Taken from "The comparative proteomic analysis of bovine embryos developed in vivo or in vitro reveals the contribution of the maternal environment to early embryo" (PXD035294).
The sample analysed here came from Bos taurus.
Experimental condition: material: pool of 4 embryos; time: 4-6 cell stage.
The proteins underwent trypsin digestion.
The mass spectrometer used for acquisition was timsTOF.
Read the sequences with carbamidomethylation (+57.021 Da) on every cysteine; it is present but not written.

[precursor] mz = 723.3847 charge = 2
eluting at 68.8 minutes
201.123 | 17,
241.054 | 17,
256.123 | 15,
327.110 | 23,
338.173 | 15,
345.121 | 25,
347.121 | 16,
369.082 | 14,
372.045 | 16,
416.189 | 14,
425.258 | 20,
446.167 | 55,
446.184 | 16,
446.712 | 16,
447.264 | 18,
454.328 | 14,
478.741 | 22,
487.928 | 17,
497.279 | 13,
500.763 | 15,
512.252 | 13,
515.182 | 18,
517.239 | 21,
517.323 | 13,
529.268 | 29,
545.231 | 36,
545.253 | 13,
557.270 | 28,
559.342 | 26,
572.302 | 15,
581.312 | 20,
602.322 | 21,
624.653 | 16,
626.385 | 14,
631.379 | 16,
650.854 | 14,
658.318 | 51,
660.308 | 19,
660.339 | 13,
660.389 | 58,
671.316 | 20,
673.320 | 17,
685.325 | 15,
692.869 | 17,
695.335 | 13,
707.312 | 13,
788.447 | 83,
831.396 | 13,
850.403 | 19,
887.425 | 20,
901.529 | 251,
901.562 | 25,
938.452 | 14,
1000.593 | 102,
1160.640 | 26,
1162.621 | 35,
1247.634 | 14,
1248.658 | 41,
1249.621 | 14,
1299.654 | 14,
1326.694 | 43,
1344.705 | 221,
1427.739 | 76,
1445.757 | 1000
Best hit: TPSCVLQTLGLEK
Conf.: 99%
Mods: only the fixed ones
Elemental formula: C62H108N16O21S
Calculated mass: 1444.7596 Da
Cleavages seen: 7 of 12
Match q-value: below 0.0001
Taxon: Bos taurus
Matched peaks:
m/z 327.110: internal PSC-H2O
m/z 345.121: internal PSC
m/z 446.167: b4
m/z 517.239: a5
m/z 545.231: b5
m/z 557.270: internal PSCVL
m/z 559.342: y5
m/z 572.302: y10-NH3++
m/z 658.318: b6
m/z 660.389: y6
m/z 685.325: internal PSCVLQ
m/z 788.447: y7
m/z 887.425: b8
m/z 901.529: y8
m/z 1000.593: y9
m/z 1299.654: b12
m/z 1326.694: y12-H2O
m/z 1344.705: y12
m/z 1445.757: p